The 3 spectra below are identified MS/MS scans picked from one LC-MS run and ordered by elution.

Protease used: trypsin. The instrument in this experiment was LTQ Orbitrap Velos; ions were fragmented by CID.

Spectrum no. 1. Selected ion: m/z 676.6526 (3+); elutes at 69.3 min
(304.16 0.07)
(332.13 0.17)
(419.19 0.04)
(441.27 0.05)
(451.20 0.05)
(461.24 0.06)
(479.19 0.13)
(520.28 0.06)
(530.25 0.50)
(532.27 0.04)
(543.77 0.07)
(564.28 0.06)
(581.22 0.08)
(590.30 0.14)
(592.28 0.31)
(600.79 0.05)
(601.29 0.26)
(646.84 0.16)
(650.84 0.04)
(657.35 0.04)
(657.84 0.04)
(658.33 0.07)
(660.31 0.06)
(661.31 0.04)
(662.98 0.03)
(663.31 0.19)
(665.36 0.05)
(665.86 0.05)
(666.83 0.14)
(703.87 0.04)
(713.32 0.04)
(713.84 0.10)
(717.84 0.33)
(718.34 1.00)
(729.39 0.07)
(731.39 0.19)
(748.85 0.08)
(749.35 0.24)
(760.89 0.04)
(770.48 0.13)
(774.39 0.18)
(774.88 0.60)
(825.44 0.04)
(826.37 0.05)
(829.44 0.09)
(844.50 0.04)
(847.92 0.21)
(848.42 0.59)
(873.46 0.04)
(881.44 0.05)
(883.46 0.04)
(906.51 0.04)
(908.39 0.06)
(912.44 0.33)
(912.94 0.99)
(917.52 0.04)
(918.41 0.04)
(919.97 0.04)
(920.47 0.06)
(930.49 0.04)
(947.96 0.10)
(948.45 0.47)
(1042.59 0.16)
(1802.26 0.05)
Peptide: MAEFLAYDQ(+0.98)IDKAPEER isolated at M+1 - 85%
Mods: deamidation on Q9 | Formula: C89H135N21O31S | Share of listed intensity explained: 62% | Stretches of unproven order: Q9-D11, P14-E15, E16-R17
Ions assigned:
m/z 304.16: y2
m/z 332.13: b3
m/z 451.20: a4
m/z 461.24: int(AEFL)
m/z 479.19: b4
m/z 530.25: y4
m/z 543.77: y9++
m/z 564.28: a5
m/z 592.28: b5
m/z 601.29: y5
m/z 663.31: b6
m/z 713.84: b12++
m/z 718.34: y12++
m/z 729.39: y6
m/z 749.35: b13++
m/z 774.88: y13++
m/z 826.37: b7
m/z 848.42: y14++
m/z 912.94: y15++
m/z 918.41: b16-NH3++
m/z 948.45: y16++

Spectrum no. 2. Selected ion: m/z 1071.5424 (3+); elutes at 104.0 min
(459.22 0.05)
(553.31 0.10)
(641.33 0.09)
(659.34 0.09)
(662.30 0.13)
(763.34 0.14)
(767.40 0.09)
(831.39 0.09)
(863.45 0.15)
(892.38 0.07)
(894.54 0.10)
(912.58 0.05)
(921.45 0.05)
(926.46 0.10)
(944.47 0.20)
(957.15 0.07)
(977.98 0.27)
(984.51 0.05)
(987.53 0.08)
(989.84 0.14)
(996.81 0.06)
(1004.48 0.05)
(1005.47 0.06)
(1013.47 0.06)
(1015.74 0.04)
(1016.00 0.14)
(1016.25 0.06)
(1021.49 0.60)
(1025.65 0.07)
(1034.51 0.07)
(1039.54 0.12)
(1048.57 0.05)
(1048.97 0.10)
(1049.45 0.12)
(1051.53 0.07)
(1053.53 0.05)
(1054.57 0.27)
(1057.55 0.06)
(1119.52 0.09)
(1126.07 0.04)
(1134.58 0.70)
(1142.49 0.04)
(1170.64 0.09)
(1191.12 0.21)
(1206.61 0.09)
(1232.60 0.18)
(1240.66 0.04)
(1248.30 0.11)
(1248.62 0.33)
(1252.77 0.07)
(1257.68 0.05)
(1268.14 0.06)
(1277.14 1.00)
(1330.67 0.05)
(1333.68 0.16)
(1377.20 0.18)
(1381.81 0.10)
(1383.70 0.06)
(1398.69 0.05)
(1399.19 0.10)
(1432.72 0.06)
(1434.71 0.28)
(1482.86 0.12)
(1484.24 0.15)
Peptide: MLVDSIGDIIISNDGATILKEMDVDHPTAK isolated at M+1 - 99%
Mods: none | Formula: C138H231N35O48S2 | Share of listed intensity explained: 66% | Stretches of unproven order: M1-L2, N13-D14, G15-I18, L19-E21, M22-D23, V24-D25, P27-K30
Ions assigned:
m/z 459.22: b4
m/z 553.31: y5
m/z 641.33: b6-H2O
m/z 659.34: b6
m/z 767.40: y7
m/z 831.39: b8
m/z 863.45: y16++
m/z 926.46: b9-H2O
m/z 944.47: b9
m/z 977.98: y18++
m/z 989.84: y28+++
m/z 1013.47: y9
m/z 1021.49: y19++
m/z 1039.54: b10-H2O
m/z 1057.55: b10
m/z 1126.07: y21-NH3++
m/z 1134.58: y21++
m/z 1170.64: b11
m/z 1191.12: y22++
m/z 1248.62: y23++
m/z 1257.68: b12
m/z 1268.14: y24-H2O++
m/z 1277.14: y24++
m/z 1333.68: y25++
m/z 1377.20: y26++
m/z 1383.70: y12
m/z 1398.69: b26++
m/z 1399.19: b26++ iso1
m/z 1434.71: y27++
m/z 1484.24: y28++

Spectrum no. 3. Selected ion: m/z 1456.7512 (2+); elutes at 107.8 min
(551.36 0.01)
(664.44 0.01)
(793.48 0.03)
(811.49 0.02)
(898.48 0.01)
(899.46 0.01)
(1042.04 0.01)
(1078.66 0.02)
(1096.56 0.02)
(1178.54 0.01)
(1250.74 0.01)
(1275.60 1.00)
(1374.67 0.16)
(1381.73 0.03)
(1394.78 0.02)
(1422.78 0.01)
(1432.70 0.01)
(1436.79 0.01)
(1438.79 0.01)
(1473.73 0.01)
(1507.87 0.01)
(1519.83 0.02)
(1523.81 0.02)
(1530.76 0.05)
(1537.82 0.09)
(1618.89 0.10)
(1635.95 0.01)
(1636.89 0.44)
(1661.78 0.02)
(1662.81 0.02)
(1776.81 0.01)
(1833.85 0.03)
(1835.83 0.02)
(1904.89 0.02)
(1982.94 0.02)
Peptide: TVAALILEPVAGN(+0.98)MGVVPPDEEFLMAAR isolated at M+1 - 90%
Mods: deamidation on N13 | Formula: C130H211N31O40S2 | Share of listed intensity explained: 90% | Stretches of unproven order: T1-E8, P9-V10, P19-R28
Ions assigned:
m/z 551.36: b6-H2O
m/z 664.44: b7-H2O
m/z 793.48: b8-H2O
m/z 811.49: b8
m/z 1078.66: b11
m/z 1178.54: y10
m/z 1275.60: y11
m/z 1374.67: y12
m/z 1381.73: b14
m/z 1473.73: y13
m/z 1519.83: b16-H2O
m/z 1530.76: y14
m/z 1537.82: b16
m/z 1618.89: b17-H2O
m/z 1636.89: b17
m/z 1661.78: y15
m/z 1776.81: y16
m/z 1833.85: y17
m/z 1904.89: y18